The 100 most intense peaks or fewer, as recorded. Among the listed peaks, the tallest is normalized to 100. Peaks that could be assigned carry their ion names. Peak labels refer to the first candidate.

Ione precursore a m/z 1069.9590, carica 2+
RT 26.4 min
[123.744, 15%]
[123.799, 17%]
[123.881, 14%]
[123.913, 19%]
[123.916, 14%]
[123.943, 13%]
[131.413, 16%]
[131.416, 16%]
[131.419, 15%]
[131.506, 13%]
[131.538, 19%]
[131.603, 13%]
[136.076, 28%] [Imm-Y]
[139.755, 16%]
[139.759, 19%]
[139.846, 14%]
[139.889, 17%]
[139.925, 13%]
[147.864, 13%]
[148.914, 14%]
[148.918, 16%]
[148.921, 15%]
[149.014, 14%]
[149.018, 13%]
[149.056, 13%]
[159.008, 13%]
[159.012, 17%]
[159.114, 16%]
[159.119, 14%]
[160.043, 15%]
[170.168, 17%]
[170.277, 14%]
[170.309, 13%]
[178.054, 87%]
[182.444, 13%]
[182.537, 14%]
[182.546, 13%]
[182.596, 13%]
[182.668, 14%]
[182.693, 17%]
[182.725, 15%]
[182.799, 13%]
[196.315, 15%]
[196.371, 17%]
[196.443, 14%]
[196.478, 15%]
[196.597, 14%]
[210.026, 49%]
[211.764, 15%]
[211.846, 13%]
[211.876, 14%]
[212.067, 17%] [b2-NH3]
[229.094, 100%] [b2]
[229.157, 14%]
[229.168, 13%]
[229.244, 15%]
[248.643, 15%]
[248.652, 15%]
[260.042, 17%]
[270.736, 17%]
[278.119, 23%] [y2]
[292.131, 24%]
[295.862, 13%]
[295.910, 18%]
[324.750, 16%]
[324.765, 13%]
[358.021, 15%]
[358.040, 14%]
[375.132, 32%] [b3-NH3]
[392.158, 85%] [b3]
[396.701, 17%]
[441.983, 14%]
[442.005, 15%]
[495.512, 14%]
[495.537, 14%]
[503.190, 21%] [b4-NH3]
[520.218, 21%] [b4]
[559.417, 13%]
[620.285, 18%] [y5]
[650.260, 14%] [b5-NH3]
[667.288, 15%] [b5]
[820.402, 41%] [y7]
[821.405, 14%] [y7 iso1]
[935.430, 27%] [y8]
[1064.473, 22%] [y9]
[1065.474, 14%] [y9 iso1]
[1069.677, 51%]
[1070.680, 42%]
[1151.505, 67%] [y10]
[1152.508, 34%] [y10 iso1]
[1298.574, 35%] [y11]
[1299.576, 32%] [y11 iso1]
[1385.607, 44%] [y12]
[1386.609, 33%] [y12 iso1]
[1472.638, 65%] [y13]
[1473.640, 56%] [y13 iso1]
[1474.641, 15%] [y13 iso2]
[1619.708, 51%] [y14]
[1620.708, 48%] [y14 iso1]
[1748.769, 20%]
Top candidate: NNYQFSSFSEDSLRGEC(+57.02)V 0.99
Modified residues: carbamidomethylation on C17
Elemental formula: C90H131N25O34S
Calculated mass: 2137.9011 Da
Precursor mass error: +1.1 ppm
Observed mass: 2137.903 Da
Residues whose order the peaks leave open: S12-L13, R14-E16, C17-V18

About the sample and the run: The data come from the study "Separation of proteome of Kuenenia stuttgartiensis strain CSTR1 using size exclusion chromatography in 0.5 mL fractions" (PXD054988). Species: Candidatus Kuenenia stuttgartensis. The sample: run type: fraction series; strain: CSTR1; material: cell extract; extract: size exclusion fraction F18 (0.5 mL); fraction: F18. Proteins were subjected to digestion with trypsin. Spectra were acquired by HCD fragmentation; the instrument was Orbitrap Fusion.